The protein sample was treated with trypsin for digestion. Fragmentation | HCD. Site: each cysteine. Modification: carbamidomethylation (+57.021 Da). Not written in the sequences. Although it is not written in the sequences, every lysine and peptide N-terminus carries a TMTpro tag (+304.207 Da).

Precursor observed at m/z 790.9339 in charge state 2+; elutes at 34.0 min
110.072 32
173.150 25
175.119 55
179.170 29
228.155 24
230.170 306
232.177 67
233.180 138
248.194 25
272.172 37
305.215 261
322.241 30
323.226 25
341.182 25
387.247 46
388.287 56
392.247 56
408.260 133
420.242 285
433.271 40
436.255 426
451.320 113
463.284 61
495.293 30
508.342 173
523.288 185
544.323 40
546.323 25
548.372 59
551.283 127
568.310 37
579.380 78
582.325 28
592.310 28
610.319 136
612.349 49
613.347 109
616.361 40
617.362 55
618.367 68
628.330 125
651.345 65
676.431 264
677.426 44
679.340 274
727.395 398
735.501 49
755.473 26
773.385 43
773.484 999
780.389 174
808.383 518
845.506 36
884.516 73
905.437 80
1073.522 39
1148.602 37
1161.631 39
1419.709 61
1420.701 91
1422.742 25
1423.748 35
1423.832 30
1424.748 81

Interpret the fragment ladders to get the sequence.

Neutral precursor mass: 1579.853 Da, from m/z 790.9339 at charge 2+.

y series from the C-terminal end, starting value H2O + H+ (19.018):
y1 451.320: +432.302 = K(+304.21)
y2 508.342: +57.022 = G
y3 579.380: +71.038 = A
y4 676.431: +97.051 = P
y5 773.484: +97.053 = P
y? 1161.631: +388.147 = an open gap
Subtract the last y ion from the whole peptide (MH+): 419.23 = D with the terminal +304.21

Reading from the N-terminal end, the b series starts at a proton (1.007):
b1 420.242: +419.235 = D with the terminal +304.21
b2 551.283: +131.041 = M
b3 679.340: +128.057 = Q
b4 808.383: +129.043 = E
b5 905.437: +97.054 = P
b7 1073.522: +168.085 = maybe A + P; order not shown
From the end of the b ladder to the whole peptide (MH+, less water): 489.33 = maybe G + K(+304.21); order not shown

The peptide that matches is DMQEPPAGK, with a calculated mass of 1579.853 Da.

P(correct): 99%
Marked peaks: 305.215 cleaved tag, 387.247 y5 2+, 392.247 a1, 420.242 b1, 451.320 y1, 508.342 y2, 523.288 a2, 551.283 b2, 579.380 y3, 651.345 a3, 676.431 y4, 679.340 b3, 773.484 y5, 780.389 a4, 808.383 b4, 884.516 y6-H2O, 905.437 b5, 1073.522 b7, 1161.631 y8